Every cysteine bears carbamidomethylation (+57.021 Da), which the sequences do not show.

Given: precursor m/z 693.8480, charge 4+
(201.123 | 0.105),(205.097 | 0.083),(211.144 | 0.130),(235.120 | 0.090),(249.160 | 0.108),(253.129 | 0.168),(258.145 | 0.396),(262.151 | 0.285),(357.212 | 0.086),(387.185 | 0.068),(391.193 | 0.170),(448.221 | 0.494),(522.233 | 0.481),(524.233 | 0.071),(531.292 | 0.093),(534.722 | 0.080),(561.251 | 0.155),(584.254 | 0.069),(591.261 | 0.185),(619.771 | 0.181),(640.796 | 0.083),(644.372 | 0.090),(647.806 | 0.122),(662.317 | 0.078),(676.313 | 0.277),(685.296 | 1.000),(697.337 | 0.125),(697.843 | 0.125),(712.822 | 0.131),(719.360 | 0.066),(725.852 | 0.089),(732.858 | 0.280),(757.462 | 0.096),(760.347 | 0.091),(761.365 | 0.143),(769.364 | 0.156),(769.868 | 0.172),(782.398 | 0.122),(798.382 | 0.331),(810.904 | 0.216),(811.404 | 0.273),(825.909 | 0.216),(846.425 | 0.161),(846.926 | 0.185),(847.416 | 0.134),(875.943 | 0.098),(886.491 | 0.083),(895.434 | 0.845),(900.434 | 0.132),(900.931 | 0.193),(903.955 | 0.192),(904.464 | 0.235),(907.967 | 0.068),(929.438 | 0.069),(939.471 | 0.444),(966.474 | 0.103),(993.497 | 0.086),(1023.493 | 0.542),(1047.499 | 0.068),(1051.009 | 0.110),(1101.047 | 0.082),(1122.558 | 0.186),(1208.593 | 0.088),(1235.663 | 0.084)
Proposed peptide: SVAVTDVN(deam)GDGRHDLLVGAPLYMESR
Est. probability: 99%
Not ruled out: none
Share of listed intensity explained: 59%; Protein: Integrin alpha-IIb (ITGA2B, P08514); Species: Homo sapiens; Neutral mass: 2771.363 Da; Order not fixed by the main ion series: S1-A3, T5-V7, G9-D14, S25-R26
Annotation:
internal VT 201.123
internal PL 211.144
b3 258.145
y2 262.151
b4 357.212
internal AVTD 387.185
y3 391.193
y7(2+) 448.221
y4 522.233
y5 685.296
b14(2+) 712.822
b15(2+) 769.364
b15(2+) M+1 769.868
y6 798.382
b16(2+) 825.909
y7 895.434
b18(2+) 903.955
b18(2+) M+1 904.464
b19(2+) 939.471
y8 966.474
y18(2+) 993.497
y9 1023.493
y19(2+) 1051.009
y10 1122.558
y22(2+) 1208.593

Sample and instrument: Source organism: Homo sapiens. Recorded for this sample: material: peripheral blood mononuclear cell nuclear extract; treatment: none (nuclear proteome); extract: nuclear extract, FASP digest; method: label-free, SAX fractionation; fraction: SAX pH 3. Spectra were acquired by HCD fragmentation.